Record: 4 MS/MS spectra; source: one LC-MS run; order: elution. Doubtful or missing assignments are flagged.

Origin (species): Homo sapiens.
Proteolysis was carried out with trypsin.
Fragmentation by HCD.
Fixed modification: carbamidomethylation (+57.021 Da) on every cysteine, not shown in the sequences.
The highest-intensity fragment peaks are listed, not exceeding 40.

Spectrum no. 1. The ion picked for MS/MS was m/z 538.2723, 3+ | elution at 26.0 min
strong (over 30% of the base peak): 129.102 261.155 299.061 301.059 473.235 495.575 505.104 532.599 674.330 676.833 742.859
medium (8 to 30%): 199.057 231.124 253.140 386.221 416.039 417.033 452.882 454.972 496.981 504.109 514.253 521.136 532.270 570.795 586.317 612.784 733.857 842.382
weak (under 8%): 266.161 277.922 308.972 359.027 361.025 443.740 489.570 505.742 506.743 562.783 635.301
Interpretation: KHFEANN(deam)GKLPDNK
Estimated probability: 95%
Mass error: -3.4 ppm
Explained intensity: 58%
Organism: Homo sapiens
Peak assignments:
129.102 y1-H2O
261.155 y2
266.161 b2
386.221 y7 2+
473.235 y4
495.575 y13 3+
505.742 b9-NH3 2+
514.253 b9 2+
532.270 precursor-H2O 3+
532.599 precursor-NH3 3+
570.795 b10 2+
586.317 y5
674.330 y12 2+
676.833 b12 2+
733.857 b13 2+
742.859 y13 2+
842.382 b7

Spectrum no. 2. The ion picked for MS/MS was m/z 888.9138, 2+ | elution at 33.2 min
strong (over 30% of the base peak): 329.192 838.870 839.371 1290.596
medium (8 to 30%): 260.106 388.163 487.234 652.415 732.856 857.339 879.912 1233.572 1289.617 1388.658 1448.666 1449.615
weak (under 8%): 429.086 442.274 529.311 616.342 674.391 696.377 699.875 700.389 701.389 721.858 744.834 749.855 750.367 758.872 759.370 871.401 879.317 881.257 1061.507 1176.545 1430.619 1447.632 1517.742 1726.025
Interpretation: MQQVGGN(deam)SQTESSLPGR
Estimated probability: 90%
Next best: MQQVGGNSQ(deam)TESSLPGR 5%
The fragments leave the site open.
Mass error: +1.2 ppm
Explained intensity: 49%
Organism: Homo sapiens
Peak assignments for the leading candidate:
260.106 b2
329.192 y3
388.163 b3
442.274 y4
487.234 b4
529.311 y5
616.342 y6
750.367 y15-H2O 2+
759.370 y15 2+
879.912 precursor-H2O 2+
1061.507 y10
1176.545 y11
1233.572 y12
1290.596 y13
1430.619 b14-H2O
1517.742 y15

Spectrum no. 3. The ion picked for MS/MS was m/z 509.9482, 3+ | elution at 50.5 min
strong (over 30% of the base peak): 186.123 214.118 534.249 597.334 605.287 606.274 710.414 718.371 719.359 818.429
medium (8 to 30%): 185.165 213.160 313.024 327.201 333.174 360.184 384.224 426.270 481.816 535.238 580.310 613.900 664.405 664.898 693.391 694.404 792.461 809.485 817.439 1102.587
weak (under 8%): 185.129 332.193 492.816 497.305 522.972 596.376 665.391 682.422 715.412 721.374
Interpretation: NVIVNGLVLASDGQ(deam)K
Estimated probability: 98%
Mass error: -5.0 ppm
Explained intensity: 70%
Organism: Homo sapiens
Peak assignments:
185.129 int(LA)
185.165 int(VI-CO)
186.123 a2
213.160 int(VI)
214.118 b2
327.201 b3
333.174 y3
360.184 y7 2+
384.224 int(IVNG)
426.270 b4
535.238 y5
580.310 b6-NH3
597.334 b6
606.274 y6
682.422 a7
693.391 b7-NH3
710.414 b7
719.359 y7
792.461 b8-NH3
809.485 b8
818.429 y8
1102.587 y11

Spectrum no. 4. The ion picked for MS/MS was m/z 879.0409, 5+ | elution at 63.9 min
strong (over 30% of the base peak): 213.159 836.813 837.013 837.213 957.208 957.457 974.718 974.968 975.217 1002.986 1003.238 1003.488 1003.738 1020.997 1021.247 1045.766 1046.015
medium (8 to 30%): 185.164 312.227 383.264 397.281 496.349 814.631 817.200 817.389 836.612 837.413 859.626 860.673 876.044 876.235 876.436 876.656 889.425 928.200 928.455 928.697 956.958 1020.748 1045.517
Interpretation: VLVALADGTLAIFHRGEDGQWDLSNYHLMDLGHPHHSIR
Estimated probability: 60%
Next best: anything else 40%
Peak assignments:
185.164 a2
213.159 b2
312.227 b3
383.264 b4
496.349 b5
836.612 y37 5+
836.813 y37 5+ 13C
837.013 y37 5+ 13C2
837.213 y37 5+ 13C3
957.457 y16 2+